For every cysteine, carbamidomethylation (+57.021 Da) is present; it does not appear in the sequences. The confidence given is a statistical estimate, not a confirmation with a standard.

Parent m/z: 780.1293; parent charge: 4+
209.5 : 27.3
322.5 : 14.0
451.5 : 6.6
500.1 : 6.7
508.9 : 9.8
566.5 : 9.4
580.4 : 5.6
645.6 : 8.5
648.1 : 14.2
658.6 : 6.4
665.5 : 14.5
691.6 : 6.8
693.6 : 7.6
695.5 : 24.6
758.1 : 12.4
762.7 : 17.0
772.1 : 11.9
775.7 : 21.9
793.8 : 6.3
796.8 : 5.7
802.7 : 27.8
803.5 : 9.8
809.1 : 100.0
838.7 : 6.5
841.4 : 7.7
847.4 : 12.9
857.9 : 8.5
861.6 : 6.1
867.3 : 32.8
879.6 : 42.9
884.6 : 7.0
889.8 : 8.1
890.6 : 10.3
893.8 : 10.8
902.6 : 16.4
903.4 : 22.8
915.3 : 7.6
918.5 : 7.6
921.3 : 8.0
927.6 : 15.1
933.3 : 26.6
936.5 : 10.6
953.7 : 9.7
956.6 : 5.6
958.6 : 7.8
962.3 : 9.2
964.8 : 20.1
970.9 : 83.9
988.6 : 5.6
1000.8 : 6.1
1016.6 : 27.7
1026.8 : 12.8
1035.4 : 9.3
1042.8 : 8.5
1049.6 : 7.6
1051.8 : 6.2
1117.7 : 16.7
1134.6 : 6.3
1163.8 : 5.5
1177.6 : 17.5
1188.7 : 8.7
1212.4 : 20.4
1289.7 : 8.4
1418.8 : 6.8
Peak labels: b3 (322.5); b4 (451.5); y8 2+ (508.9); y4 (566.5); b5 (580.4); y11 2+ (645.6); y18 3+ (648.1); y5 (665.5); b13 2+ (693.6); b6 (695.5); y15 2+ (838.7); y7-H2O (861.6); y16 2+ (867.3); y7 (879.6); b26 3+ (889.8); y17-H2O 2+ (893.8); y17 2+ (902.6); b18 2+ (915.3); b9-H2O (918.5); y26 3+ (933.3); b9 (936.5); b19-H2O 2+ (956.6); y18-H2O 2+ (962.3); y27 3+ or y18 2+ (970.9); y8 (1016.6); y19 2+ (1035.4); b21-H2O 2+ (1042.8); b10 (1049.6); b21 2+ (1051.8); y9 (1117.7); y22 2+ (1163.8); b11 (1177.6); y10 (1188.7); y23 2+ (1212.4); y11 (1289.7); y12 (1418.8)
Candidate: AHLEEDPGSLQHAGGSIETATHTLVNYNR, probability 0.99
Mods: none; Intensity explained: 56%; Bond coverage: 20 of 28; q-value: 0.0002; Order taken from the database: A1-L3, G8-S9, G15-I17, T23-L24, Y27-R29

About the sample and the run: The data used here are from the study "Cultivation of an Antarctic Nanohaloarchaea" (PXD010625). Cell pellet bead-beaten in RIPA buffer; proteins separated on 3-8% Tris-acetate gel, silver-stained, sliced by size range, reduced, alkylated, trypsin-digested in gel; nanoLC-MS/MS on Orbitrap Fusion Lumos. Sample details: run type: fraction series; organism: Candidatus Nanohaloarchaeum antarcticus with Halorubrum lacusprofundi (enrichment co-culture); material: cells (whole cell protein extract); extract: SDS-PAGE gel slice, in-gel trypsin digest; fraction: gel slice 52-95 kDa. The protease here was trypsin. Data were collected on Orbitrap Fusion Lumos. Fragment tolerance: 0.5 m/z.